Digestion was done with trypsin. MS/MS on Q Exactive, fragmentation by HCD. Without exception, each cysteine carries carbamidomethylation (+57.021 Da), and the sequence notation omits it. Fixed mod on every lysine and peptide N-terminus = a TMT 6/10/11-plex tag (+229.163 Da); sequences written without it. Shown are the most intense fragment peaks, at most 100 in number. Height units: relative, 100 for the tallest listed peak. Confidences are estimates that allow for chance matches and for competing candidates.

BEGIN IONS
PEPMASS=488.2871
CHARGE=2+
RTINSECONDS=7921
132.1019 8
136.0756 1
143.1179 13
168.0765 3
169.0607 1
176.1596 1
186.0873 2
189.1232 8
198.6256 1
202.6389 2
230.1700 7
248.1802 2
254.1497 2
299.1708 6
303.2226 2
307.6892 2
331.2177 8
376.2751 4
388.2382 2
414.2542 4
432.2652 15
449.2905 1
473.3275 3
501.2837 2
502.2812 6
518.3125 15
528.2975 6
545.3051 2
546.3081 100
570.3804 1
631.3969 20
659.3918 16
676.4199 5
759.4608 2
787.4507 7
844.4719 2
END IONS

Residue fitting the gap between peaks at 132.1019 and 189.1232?
A gap of 57.0213 fits glycine (G), residue mass 57.0215.

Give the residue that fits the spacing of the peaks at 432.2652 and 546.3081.
The two peaks differ by 114.0429; this matches asparagine (N), residue mass 114.0429.

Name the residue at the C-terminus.
L/I, that is, leucine or isoleucine.

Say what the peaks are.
{"y1": 132.1019, "QG internal": 186.0873, "y2": 189.1232, "whole tag": 230.1700, "y3-H2O": 299.1708, "a1": 303.2226, "b1": 331.2177, "b2-H2O": 414.2542, "b2": 432.2652, "a3": 518.3125, "b3-H2O": 528.2975, "b3": 546.3081, "a4": 631.3969, "b4": 659.3918, "a5": 759.4608, "b5": 787.4507, "b6": 844.4719}

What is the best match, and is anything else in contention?
#1 TTNIQGI: almost certain, 99%

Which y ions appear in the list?
y1 and y2.

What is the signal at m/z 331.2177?
mz=331.2177; ion=b1; description=the first residue (T), charge 1+

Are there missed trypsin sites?
None present.

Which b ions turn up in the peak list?
b1, b2, b3, b4, b5 and b6.